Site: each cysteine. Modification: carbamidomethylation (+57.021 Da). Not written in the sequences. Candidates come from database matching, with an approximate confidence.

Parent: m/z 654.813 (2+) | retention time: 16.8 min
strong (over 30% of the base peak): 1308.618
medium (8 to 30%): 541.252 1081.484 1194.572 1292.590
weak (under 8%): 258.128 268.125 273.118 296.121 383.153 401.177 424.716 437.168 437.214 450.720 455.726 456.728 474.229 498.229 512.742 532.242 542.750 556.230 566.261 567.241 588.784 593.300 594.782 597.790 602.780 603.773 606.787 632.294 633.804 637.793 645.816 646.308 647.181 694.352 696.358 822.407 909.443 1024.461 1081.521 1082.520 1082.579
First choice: NLGDSQKEFDR
Estimated confidence: 0.99
Modified residues: none
Chemical formula: C54H85N17O21
Explained intensity: 78%
Bonds covered: 8 of 10
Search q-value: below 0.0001
Precursor neutral mass: 1307.611 Da
Matched peaks: b3-NH3 268.125 | y2-NH3 273.118 | b4-NH3 383.153 | y3 437.214 | y8^2 512.742 | y9-H2O^2 532.242 | y9^2 541.252 | y4 566.261 | y10-H2O^2 588.784 | y10^2 597.790 | precursor-H2O^2 645.816 | precursor-NH3^2 646.308 | y5 694.352 | y6 822.407 | y7 909.443 | y8 1024.461 | y9 1081.484 | y10 1194.572 | precursor 1308.618

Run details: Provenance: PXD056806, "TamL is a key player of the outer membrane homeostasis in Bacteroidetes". Material from Flavobacterium johnsoniae was analysed. Protease: trypsin. These spectra were measured on timsTOF Pro.